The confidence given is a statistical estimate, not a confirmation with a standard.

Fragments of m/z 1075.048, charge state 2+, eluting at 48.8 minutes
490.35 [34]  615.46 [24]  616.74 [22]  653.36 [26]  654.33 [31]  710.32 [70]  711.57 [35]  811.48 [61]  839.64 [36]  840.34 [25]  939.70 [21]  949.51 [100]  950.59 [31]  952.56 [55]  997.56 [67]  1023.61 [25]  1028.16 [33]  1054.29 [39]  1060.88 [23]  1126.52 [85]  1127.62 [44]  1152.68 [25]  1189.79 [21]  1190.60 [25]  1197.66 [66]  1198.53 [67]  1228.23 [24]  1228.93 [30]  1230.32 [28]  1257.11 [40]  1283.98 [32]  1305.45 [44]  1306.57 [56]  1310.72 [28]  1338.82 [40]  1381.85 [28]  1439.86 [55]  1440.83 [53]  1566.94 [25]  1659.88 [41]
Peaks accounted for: 490.35 is y4; 653.36 is y5; 710.32 is y6; 811.48 is y7; 997.56 is y8; 1126.52 is y9; 1197.66 is y10; 1310.72 is y11; 1381.85 is y12; 840.34 is y15++; 839.64 is b10; 952.56 is b11; 1023.61 is b12; 1152.68 is b13; 1338.82 is b14; 1439.86 is b15; 1659.88 is b17; 1127.62 is y9 isotope; 1440.83 is b15 isotope
Peptide: GGAIGDILAAIAEWTGYDVTR (confidence 90%)
Molecular formula: C96H149N25O31
Theoretical neutral mass: 2148.0851 Da
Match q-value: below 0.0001
From protein: Arginine--tRNA ligase (argS, A0ABT5USR9)
Residues: 149-169
Protein's organism: Eubacterium limosum

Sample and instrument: Sample from Eubacterium limosum. Experimental condition: strain: ATCC 8486; material: cells; medium: defined medium with 50 mM proline betaine; treatment: growth substrate proline betaine. Proteins were digested with trypsin. Spectra from Orbitrap Fusion. The fragment scans are low resolution (about ±0.5 m/z).